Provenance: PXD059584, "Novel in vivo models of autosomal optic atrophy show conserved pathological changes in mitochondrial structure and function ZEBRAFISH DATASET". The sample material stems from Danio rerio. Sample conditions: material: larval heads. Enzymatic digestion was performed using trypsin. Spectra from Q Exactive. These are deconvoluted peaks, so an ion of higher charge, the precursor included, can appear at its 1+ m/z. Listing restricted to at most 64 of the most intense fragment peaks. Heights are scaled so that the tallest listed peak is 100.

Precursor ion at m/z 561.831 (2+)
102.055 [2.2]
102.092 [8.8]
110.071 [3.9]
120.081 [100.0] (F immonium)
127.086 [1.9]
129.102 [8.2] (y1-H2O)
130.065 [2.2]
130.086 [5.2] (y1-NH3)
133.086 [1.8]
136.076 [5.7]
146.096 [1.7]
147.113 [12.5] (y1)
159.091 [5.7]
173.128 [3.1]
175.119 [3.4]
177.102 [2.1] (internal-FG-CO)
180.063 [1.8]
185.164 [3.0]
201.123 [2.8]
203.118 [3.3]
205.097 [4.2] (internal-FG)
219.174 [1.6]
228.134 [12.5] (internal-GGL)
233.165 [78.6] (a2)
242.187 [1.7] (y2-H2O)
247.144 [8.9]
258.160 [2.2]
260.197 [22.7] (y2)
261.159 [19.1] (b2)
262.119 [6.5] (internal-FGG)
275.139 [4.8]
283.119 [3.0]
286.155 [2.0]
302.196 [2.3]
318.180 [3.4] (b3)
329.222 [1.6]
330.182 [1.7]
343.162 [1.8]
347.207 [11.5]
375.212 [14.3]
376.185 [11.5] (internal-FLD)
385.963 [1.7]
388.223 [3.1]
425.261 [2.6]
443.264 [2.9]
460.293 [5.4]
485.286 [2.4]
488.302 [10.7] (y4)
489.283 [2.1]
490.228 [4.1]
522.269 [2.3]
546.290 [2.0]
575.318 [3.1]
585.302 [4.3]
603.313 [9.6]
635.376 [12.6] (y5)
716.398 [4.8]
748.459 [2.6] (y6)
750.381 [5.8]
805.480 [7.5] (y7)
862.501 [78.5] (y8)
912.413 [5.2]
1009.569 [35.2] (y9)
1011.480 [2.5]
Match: IFGGLFLDIK 99%
PTMs: none
Chemical formula: C56H87N11O13
Theoretical neutral mass: 1121.6485 Da
Backbone bonds with an ion: 8 of 9
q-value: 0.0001
Taxon: Danio rerio
Precursor neutral mass: 1121.647 Da